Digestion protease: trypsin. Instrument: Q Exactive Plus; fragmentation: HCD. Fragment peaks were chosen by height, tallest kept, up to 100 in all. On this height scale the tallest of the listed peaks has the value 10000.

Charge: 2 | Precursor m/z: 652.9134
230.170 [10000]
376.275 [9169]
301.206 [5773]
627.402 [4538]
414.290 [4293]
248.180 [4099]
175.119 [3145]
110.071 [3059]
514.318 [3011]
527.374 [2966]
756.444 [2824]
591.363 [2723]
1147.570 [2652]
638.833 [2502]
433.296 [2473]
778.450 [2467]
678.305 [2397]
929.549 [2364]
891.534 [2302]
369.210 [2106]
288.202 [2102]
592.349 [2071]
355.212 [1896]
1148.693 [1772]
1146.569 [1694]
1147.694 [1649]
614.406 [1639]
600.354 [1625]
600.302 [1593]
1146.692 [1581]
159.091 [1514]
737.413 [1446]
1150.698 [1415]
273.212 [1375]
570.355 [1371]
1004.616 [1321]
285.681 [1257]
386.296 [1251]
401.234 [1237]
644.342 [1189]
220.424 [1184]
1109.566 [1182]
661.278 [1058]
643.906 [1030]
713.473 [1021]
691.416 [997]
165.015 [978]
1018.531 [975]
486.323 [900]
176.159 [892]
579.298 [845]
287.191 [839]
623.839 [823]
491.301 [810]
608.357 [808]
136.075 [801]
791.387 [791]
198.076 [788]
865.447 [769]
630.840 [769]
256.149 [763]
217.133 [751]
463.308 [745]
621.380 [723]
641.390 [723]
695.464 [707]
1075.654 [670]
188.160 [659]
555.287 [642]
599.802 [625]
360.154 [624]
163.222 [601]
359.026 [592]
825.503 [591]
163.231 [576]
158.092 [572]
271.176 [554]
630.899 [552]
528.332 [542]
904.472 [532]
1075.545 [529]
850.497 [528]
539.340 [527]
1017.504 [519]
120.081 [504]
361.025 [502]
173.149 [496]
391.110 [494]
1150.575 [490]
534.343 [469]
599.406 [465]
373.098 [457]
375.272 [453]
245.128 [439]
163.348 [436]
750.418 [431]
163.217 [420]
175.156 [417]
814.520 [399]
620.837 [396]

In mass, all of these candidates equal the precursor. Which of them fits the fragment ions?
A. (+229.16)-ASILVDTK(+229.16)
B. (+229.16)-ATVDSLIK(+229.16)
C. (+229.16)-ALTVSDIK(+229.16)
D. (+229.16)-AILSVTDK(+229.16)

Answer: D
Matching the b and y ions to the spectrum gives 8 for A, 4 for B, 8 for C and 14 for D.

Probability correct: 0.99
Annotated peaks: 230.170 is intact tag, 273.212 is a1, 301.206 is b1, 376.275 is y1, 386.296 is a2, 414.290 is b2, 491.301 is y2, 527.374 is b3, 592.349 is y3, 614.406 is b4, 643.906 is parent-H2O(2+), 691.416 is y4, 695.464 is b5-H2O, 713.473 is b5, 778.450 is y5, 814.520 is b6, 891.534 is y6, 929.549 is b7, 1004.616 is y7
Likely interfering peptide: (+229.16)-EQLHIPFDESASK(+229.16)/3 at m/z 653.69, with 463.308 is y2, 534.343 is y3, 600.354 is b3, 621.380 is y4, 737.413 is b4, 750.418 is y5, 850.497 is b5, 865.447 is y6, 1109.566 is y8